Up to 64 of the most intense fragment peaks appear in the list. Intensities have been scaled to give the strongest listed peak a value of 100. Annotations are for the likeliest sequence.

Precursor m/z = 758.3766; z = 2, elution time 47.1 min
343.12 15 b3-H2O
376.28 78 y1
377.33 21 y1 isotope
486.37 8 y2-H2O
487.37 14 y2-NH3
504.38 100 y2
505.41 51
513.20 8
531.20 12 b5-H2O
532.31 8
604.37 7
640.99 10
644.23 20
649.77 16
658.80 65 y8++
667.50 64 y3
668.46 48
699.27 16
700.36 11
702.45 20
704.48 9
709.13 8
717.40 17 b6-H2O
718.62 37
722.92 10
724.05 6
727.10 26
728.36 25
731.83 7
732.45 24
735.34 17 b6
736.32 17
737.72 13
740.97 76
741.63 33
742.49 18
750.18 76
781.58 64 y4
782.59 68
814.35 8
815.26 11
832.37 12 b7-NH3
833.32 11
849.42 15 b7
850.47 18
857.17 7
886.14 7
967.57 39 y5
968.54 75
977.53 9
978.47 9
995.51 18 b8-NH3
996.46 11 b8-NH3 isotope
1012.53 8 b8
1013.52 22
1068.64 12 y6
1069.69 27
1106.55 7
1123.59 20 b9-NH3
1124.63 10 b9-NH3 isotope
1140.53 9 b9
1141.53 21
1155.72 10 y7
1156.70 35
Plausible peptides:
1. LSC[Carbamidomethyl]STWNYQK[TMT6plex] [very strong]
Modified residues: carbamidomethylation on C3 and a TMT 6/10/11-plex tag on K10 | Error: -0.3 ppm | Intensity explained: 40% | Bonds covered: 8 of 9 | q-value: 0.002 | Source protein: WD repeat-containing protein 36 (WDR36, Q8NI36) | Protein positions: 412-421 | Protein's organism: Homo sapiens | Observed mass: 1514.739 Da

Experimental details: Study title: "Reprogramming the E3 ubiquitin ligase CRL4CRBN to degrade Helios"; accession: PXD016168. The sample comes from Homo sapiens. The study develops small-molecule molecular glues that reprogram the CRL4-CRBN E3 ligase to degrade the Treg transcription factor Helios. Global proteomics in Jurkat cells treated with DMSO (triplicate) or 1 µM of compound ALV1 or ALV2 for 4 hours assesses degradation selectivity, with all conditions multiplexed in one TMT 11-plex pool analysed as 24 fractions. Experimental condition: run type: fraction series; strain: Jurkat; material: cells; health: T-cell acute lymphoblastic leukemia cell line; time: 4 hours; tmt channels: vehicle (DMSO) x3, ALV1 1 µM, ALV2 1 µM; fraction: 12. The digest was prepared with trypsin. Tandem mass spectra were obtained on Orbitrap Fusion Lumos by means of CID fragmentation. Expect fragment mass errors of up to 0.5 m/z.